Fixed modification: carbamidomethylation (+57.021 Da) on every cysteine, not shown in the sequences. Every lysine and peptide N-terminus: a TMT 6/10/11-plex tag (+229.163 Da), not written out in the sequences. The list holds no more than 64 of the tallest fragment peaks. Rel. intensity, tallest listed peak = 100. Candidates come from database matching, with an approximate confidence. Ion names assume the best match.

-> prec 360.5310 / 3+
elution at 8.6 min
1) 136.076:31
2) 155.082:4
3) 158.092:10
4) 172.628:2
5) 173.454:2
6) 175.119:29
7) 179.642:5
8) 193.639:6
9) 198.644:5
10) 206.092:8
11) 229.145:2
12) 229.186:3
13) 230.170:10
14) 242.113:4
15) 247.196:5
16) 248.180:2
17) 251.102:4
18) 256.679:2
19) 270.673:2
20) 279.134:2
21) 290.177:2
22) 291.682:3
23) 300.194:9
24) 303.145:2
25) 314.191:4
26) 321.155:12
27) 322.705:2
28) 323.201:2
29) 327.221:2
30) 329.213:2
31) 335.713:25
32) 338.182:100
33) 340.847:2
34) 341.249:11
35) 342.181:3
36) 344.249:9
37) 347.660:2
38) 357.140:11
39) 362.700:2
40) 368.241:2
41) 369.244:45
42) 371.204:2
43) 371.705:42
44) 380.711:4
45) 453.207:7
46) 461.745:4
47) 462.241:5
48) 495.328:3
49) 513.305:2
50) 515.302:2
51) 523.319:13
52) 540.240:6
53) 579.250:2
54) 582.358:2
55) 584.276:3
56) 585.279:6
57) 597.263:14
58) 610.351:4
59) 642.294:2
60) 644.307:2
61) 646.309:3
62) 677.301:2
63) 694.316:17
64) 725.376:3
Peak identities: 175.119 (y1 +R), 338.182 (y2 +Y), 453.207 (y3 +D), 540.240 (y4 +S), 597.263 (y5 +G), 694.316 (y6 +P), 347.660 (y6++), 193.639 (b1++ +R), 270.673 (b3++ +PG), 314.191 (b4++ +S), 371.705 (b5++ +D), 158.092 (y1-NH3), 321.155 (y2-NH3), 579.250 (y5-H2O), 523.319 (b3-NH3), 610.351 (b4-NH3), 725.376 (b5-NH3), 362.700 (b5-H2O++), 155.082 (int PG), 242.113 (int PGS), 357.140 (int PGSD), 136.076 (immonium Y), 230.170 (cleaved tag)
Assignment: RPGSDYR
How sure: confident
Modifications: only the fixed ones | Elemental formula: C43[13C]4H75N14[15N]O14 | Calculated mass: 1078.5722 Da | Mass error: -1.0 ppm | Backbone bonds with an ion: 6 of 6 | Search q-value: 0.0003 | Order not shown by the fragments: none

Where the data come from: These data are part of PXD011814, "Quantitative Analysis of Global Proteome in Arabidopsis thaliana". This one is from Arabidopsis thaliana. Conditions of this sample: material: seedling. The protease here was trypsin. Tandem mass spectra were obtained on Q Exactive by means of HCD fragmentation.